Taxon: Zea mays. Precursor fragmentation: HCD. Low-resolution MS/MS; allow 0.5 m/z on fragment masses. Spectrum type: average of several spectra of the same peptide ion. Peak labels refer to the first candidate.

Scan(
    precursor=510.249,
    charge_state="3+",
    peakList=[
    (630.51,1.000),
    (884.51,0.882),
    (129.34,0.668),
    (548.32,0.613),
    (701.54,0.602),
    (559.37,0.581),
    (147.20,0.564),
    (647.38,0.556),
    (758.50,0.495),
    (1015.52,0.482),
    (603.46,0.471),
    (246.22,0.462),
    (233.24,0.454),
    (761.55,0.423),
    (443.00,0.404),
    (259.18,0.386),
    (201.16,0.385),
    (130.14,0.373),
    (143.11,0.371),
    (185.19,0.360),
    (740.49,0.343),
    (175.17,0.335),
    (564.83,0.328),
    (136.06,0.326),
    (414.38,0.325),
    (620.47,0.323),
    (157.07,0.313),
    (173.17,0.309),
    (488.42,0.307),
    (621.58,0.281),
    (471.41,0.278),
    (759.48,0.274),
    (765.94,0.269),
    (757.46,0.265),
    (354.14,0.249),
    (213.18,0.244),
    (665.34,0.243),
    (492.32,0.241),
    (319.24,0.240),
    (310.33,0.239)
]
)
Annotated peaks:
884.51  y8
147.20  y1
1015.52  y9
603.46  y5
246.22  y2
443.00  y8²⁺
143.11  b2
740.49  y6
564.83  y10²⁺
414.38  y7²⁺
Hits:
- AAEELMGSHLDEVK (prob. 99%)
PTMs: none | Formula: C64H105N17O24S | Calculated mass: 1527.7239 Da | Explained intensity: 28% | Cleavages seen: 9 of 13